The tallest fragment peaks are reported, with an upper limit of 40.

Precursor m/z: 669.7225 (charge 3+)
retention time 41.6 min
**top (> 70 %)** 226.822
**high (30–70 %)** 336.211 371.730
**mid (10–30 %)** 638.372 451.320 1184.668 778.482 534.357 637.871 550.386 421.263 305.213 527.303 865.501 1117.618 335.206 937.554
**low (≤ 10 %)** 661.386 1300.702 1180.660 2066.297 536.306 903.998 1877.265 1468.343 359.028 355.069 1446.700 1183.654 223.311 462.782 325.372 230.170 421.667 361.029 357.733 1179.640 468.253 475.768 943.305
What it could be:
  TK[TMTpro]HAVTEASPMVK[TMTpro] (0.99)
PTMs: a TMTpro tag on K2 and a TMTpro tag on K13 | Molecular formula: C76[13C]14H153N19[15N]4O25S | Monoisotopic mass: 2006.1480 Da | Order taken from the database: T1-K2, T6-E7, P10-M11
What each peak is:
whole tag: 305.213
b3++: 336.211
b4++: 371.730
b5++: 421.263
y1: 451.320
b6-H2O++: 462.782
b7-H2O++: 527.303
b2: 534.357
b7++: 536.306
y2: 550.386
y4: 778.482
y5: 865.501

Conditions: The enzyme used for digestion was trypsin. The spectra were recorded on Orbitrap Fusion Lumos.